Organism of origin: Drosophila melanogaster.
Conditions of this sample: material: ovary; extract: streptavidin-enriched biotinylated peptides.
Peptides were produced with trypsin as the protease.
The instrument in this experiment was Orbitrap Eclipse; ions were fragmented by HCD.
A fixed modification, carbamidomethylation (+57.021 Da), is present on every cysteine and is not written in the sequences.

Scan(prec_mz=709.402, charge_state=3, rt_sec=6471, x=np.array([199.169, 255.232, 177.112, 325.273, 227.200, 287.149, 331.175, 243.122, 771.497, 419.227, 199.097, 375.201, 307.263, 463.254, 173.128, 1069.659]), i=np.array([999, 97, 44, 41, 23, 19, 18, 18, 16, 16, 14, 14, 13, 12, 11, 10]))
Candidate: SLYAIFSQFGQILDIVALK (0.60); or something else (0.40)
Peak labels:
- 771.497: y7
- 1069.659: y10
- 173.128: a2